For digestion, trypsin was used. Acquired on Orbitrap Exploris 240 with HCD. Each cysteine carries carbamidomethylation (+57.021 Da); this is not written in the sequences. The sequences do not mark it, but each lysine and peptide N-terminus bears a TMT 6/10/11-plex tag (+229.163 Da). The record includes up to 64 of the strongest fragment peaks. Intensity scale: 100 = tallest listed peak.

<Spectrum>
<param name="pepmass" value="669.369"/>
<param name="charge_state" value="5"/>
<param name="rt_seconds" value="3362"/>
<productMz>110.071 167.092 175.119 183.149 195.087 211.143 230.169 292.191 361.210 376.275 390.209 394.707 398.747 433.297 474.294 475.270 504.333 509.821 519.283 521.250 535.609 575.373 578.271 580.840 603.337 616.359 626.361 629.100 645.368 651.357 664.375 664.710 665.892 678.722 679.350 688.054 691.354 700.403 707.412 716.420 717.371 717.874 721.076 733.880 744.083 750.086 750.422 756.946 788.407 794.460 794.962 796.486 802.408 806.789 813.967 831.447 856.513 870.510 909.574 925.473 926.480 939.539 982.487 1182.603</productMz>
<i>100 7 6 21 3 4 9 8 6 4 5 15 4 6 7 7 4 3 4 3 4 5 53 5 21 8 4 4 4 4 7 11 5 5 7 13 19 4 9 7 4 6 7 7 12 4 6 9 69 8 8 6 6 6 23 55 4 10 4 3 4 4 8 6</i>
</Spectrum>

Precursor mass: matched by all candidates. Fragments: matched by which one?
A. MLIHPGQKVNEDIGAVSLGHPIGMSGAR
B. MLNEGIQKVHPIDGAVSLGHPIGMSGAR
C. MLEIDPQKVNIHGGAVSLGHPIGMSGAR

C. Compare the matched b and y ions: 18 for A, 19 for B and 28 for C.

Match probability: 99%
Interpreted peaks: 110.07 immonium H | 167.09 int HG-CO | 175.12 y1 | 183.15 int PI-CO | 195.09 int HG | 211.14 int PI | 230.17 whole tag | 361.21 b1 | 390.21 y4 | 394.71 y8²⁺ | 474.29 b2 | 521.25 y5 | 578.27 y6 | 603.34 b3 | 626.36 b12³⁺ | 645.37 b13³⁺ | 664.38 b14³⁺ | 664.71 b14³⁺+i | 688.05 b15³⁺ | 691.35 y7 | 707.41 b8²⁺ | 716.42 b4 | 721.08 b16³⁺ | 733.88 y16²⁺ | 750.09 b17³⁺ | 750.42 b17³⁺+i | 756.95 b9²⁺ | 788.41 y8 | 796.49 int PQKVN | 802.41 y17²⁺ | 806.79 b19³⁺ | 813.97 b10²⁺ | 831.45 b5 | 870.51 b11²⁺ | 909.57 int PQKVNI | 925.47 y9 | 982.49 y10 | 1182.60 y12